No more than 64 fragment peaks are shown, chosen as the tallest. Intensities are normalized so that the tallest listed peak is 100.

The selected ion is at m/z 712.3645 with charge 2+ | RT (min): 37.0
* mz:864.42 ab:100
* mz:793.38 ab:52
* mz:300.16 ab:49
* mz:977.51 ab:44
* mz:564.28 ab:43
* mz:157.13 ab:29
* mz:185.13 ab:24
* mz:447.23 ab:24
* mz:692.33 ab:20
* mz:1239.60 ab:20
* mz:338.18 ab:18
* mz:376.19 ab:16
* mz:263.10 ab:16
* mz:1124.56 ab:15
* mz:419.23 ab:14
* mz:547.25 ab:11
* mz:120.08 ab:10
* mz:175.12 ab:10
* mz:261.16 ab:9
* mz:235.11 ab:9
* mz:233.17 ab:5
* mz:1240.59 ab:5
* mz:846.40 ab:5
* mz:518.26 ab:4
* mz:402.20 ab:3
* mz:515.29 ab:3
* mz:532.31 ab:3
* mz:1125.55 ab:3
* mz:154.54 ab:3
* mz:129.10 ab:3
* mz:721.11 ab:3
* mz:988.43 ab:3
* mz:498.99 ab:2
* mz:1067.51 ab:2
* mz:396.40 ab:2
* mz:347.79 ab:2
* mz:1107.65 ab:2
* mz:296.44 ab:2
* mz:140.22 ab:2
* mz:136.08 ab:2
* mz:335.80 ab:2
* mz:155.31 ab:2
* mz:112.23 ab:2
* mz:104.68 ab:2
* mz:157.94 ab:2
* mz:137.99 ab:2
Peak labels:
120.08	immonium F
136.08	immonium Y
157.13	a2
175.12	y1
185.13	b2
233.17	int FL-CO
235.11	int DF-CO
261.16	int FL
263.10	int DF
300.16	b3
338.18	y2
376.19	int LDF
419.23	a4
447.23	b4
547.25	y4-NH3
564.28	y4
692.33	y5
793.38	y6
846.40	y7-H2O
864.42	y7
977.51	y8
1239.60	y10
Proposed sequence: ALDFLATQPEYR, probability 99%
Elemental formula: C65H98N16O20
Precursor error: +0.1 ppm
Backbone bonds with an ion: 9 of 11
From protein: Uncharacterized protein (ANN_00956, A0ABQ8TVG1)
Position in protein: 147-158
Organism: Periplaneta americana
Order not shown by the fragments: A1-L2, P9-E10

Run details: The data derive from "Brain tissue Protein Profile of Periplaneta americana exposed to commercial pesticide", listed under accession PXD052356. Sample: Periplaneta americana. Proteome of brain tissue from American cockroaches killed by exposure to a commercial pesticide (Laxman Rekha) was profiled to identify proteins expressed under pesticide stress. A single pooled brain lysate from treated insects was analysed. Sample details: material: brain tissue; treatment: commercial pesticide (Laxman Rekha). The proteins were cleaved with trypsin. Peptides were fragmented with HCD and the spectra were recorded on Q Exactive.